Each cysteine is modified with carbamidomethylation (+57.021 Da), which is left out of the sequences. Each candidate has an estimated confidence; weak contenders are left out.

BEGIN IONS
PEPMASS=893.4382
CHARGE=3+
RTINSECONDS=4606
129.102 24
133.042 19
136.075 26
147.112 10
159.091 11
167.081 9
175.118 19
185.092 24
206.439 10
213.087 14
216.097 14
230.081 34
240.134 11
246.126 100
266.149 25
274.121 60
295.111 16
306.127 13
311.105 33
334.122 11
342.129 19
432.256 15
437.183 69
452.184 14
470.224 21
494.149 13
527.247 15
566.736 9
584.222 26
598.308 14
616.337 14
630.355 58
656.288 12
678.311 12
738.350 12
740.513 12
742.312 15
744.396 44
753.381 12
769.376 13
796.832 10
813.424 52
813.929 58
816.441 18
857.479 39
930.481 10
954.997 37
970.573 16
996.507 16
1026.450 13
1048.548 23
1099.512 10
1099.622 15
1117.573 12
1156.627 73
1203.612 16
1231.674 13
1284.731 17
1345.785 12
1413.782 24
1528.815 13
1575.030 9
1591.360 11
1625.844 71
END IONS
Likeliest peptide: CLYM[+15.9949]WPSVPDEKGELLNPTGTVR, probability 0.99
Molecular formula: C118H184N30O37S2
Theoretical neutral mass: 2677.2880 Da
Mass error: +1.8 ppm
Intensity explained: 67%
Cleavages seen: 14 of 22
Protein match: Phosphatidylinositol 4,5-bisphosphate 3-kinase catalytic subunit delta isoform (PIK3CD, O00329)
Residues whose order the peaks leave open: C1-L2, P6-V8, P9-D10, G13-E14, P18-T19, G20-V22
Matched peaks: y(1) (175.118) | y(4) (432.256) | y(6) (630.355) | y(7) (744.396) | y(8) (857.479) | y(9) (970.573) | y(11) (1156.627) | y(12) (1284.731) | y(13) (1413.782) | y(15) (1625.844) | y(15)++ (813.424) | y(18)++ (954.997) | b(2) (274.121) | b(3) (437.183) | b(4) (584.222) | a(1) (133.042) | a(2) (246.126) | PS-H2O internal (167.081) | PS internal (185.092) | PD internal (213.087) | M[+15.9949]W-CO internal (306.127) | YM[+15.9949] internal (311.105) | M[+15.9949]W internal (334.122) | PDE internal (342.129) | PDEK internal (470.224) | PDEKG internal (527.247) | PDEKGE internal (656.288) | imm(Y) (136.075) | imm(W) (159.091) | y(15)++ iso1 (813.929)

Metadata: Sampled organism(s): Homo sapiens. The sample: clinical group: histologically normal; time: adult; material: CD8+ T cells; extract: SDS-PAGE gel protein fractionation; method: gel fractionation, LTQ Orbitrap Elite; fraction: 07. Digestion was done with trypsin. These are HCD spectra.